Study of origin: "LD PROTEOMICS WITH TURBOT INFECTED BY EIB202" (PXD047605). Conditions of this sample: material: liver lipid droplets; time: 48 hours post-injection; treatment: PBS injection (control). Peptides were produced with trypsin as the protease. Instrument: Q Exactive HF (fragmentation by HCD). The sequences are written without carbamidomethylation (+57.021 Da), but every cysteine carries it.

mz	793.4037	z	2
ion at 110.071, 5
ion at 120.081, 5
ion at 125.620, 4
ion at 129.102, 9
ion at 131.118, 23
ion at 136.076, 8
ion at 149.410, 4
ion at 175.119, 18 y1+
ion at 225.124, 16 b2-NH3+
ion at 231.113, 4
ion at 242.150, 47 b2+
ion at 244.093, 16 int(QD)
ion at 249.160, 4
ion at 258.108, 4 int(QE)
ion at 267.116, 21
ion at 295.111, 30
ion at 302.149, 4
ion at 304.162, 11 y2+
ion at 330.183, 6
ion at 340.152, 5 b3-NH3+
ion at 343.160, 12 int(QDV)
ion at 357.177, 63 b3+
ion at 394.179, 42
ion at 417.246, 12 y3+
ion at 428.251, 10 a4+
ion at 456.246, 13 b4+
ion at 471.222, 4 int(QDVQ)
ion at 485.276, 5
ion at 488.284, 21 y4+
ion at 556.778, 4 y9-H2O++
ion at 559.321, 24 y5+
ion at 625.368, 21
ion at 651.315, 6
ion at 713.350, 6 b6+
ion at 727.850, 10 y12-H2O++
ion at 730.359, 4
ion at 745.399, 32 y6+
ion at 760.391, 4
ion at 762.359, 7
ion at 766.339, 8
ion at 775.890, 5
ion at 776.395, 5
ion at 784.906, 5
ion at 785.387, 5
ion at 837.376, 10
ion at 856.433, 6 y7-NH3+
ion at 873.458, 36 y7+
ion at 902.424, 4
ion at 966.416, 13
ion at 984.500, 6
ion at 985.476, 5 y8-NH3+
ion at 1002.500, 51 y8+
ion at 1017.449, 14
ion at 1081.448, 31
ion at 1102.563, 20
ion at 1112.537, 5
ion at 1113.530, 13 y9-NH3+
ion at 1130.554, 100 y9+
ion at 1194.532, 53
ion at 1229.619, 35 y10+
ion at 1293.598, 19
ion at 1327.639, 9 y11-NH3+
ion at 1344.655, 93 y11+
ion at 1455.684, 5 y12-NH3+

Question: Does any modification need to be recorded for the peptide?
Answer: No modification to report.

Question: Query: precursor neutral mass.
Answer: Multiplying (m/z − 1.00728) by 2 gives a neutral mass of 1584.793 Da.

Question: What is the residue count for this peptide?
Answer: 13 residues long.

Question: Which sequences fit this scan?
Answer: IQDVQEQWAALER
Conf.: confident
Further peaks fit a co-eluting peptide: M[+15.9949]FVLDEADEM[+15.9949]LSR [z=2] - 295.11 is b2+; 394.18 is b3+; 651.32 is y5+; 766.34 is y6+; 837.38 is y7+; 966.42 is y8+; 1081.45 is y9+; 1194.53 is y10+; 1293.60 is y11+